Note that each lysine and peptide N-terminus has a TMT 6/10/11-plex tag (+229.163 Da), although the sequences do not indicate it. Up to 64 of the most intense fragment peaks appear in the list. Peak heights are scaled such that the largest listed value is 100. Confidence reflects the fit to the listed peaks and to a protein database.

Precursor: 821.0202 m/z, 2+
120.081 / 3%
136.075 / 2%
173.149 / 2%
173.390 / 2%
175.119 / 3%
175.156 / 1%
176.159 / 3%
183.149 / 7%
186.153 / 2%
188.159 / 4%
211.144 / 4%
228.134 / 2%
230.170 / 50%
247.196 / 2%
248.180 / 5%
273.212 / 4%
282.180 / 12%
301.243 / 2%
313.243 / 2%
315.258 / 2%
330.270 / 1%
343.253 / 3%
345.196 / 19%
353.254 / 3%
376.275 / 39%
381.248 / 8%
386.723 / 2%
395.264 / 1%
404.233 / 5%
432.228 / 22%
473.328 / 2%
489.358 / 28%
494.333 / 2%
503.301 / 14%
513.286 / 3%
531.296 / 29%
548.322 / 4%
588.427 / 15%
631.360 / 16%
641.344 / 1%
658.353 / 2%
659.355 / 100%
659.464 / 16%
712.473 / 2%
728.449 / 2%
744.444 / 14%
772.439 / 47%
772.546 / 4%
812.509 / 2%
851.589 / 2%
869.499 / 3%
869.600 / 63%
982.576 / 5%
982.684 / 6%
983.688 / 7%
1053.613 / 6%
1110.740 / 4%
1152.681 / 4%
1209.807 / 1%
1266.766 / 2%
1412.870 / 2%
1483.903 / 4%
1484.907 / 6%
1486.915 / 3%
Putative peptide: DSVQIPIAVLK (almost certain)
Elemental formula: C70[13C]8H135N15[15N]2O20 | Matched intensity: 87% | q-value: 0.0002 | Source protein: Nucleoplasmin-like protein (Nlp, Q27415) | Neutral mass: 1640.026 Da
Ion assignments: [(183.149, "internal IP-CO"), (211.144, "internal IP"), (228.134, "internal VQ"), (230.170, "tag ion"), (282.180, "internal PIA"), (345.196, "b(1)+"), (376.275, "y(1)+"), (381.248, "internal PIAV"), (395.264, "internal IPIA"), (404.233, "a(2)+"), (432.228, "b(2)+"), (489.358, "y(2)+"), (494.333, "internal PIAVL"), (503.301, "a(3)+"), (513.286, "b(3)-H2O+"), (531.296, "b(3)+"), (588.427, "y(3)+"), (631.360, "a(4)+"), (641.344, "b(4)-H2O+"), (659.355, "b(4)+"), (659.464, "y(4)+"), (744.444, "a(5)+"), (772.439, "b(5)+"), (772.546, "y(5)+"), (812.509, "precursor-NH3++"), (869.600, "y(6)+"), (982.576, "b(7)+"), (982.684, "y(7)+"), (983.688, "y(7)+ isotope"), (1053.613, "b(8)+"), (1110.740, "y(8)+"), (1152.681, "b(9)+"), (1209.807, "y(9)+")]

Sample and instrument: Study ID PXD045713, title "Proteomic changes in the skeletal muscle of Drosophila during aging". Organism of origin: Drosophila melanogaster. Experimental condition: run type: fraction series; strain: w1118; material: thorax (skeletal muscle), male; mixed conditions: age 1 week and 8 weeks; fraction: 1. The peptides result from digestion with trypsin. Run on Orbitrap Fusion, fragmented with HCD.